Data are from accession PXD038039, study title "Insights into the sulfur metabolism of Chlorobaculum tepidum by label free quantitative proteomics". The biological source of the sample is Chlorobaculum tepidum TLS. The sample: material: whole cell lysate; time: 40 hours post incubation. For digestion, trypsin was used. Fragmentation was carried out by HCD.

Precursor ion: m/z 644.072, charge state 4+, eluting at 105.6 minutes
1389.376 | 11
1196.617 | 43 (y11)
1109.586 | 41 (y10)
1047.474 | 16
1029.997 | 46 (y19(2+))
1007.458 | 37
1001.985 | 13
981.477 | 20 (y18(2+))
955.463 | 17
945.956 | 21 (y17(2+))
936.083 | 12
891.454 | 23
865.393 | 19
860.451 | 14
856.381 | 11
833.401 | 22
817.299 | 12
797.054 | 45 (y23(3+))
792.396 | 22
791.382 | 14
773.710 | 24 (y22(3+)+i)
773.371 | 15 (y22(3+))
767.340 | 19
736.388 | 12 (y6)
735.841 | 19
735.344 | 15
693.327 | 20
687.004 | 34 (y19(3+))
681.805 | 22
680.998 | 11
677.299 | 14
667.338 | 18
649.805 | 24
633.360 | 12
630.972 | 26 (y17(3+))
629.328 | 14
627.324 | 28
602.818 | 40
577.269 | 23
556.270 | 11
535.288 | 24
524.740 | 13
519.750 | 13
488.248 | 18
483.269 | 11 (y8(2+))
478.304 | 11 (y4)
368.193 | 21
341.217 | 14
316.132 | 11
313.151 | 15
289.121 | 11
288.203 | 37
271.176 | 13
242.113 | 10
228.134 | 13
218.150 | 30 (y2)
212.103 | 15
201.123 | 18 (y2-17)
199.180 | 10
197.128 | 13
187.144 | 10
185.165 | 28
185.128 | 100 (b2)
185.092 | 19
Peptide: ALAGTTPAHDAANWSGSTKEEFLAK (0.90)
Mods: none
Explained intensity: 37%
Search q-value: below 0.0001
From protein: Hydroxylamine reductase (hcp, Q8KBT4)
Precursor neutral mass: 2572.259 Da
Residues the ladder does not order: A1-L2, G4-T6, H9-W14, G16-S17, T18-K19, F22-L23, A24-K25